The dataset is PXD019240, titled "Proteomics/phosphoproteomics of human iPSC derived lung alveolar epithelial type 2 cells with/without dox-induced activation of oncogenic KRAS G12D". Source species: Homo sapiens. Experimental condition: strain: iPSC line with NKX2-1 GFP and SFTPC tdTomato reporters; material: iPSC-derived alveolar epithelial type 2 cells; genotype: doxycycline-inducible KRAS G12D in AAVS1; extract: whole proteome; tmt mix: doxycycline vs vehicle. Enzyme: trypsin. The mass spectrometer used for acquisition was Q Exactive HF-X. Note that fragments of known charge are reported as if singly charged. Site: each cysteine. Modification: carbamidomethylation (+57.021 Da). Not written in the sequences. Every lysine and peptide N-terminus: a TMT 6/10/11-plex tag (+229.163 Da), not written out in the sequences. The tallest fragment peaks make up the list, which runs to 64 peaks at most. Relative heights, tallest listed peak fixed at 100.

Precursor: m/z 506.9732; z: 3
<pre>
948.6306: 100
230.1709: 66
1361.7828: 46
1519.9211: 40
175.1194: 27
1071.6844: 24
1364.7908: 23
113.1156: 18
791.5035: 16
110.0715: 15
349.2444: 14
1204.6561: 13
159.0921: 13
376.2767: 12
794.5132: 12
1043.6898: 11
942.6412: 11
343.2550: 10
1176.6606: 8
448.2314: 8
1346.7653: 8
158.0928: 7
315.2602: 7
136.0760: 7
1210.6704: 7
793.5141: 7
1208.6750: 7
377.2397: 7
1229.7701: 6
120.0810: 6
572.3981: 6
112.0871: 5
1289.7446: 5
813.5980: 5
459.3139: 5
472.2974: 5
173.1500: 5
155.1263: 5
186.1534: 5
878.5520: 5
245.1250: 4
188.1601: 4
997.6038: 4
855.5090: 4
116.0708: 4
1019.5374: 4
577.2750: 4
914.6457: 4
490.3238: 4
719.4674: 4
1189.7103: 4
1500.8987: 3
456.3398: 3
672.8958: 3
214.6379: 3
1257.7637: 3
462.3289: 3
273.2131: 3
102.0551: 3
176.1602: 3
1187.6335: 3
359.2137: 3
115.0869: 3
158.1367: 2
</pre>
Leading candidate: ILKEEWSR (99%)
Mods: only the fixed ones
Molecular formula: C64[13C]8H117N15[15N]2O18
Explained intensity: 34%
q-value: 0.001
Neutral mass: 1517.898 Da
Order taken from the database: none
Fragment matches: 102.0551 [imm. E]; 112.0871 [imm. R-NH3]; 158.0928 [y1-NH3]; 159.0921 [imm. W]; 175.1194 [y1]; 230.1709 [cleaved tag]; 245.1250 [y2-NH3]; 315.2602 [a1]; 343.2550 [b1]; 448.2314 [y3]; 456.3398 [b2]; 577.2750 [y4]; 672.8958 [b7++]; 813.5980 [b3]; 914.6457 [a4]; 942.6412 [b4]; 1043.6898 [a5]; 1071.6844 [b5]; 1176.6606 [y7]; 1229.7701 [a6]; 1257.7637 [b6]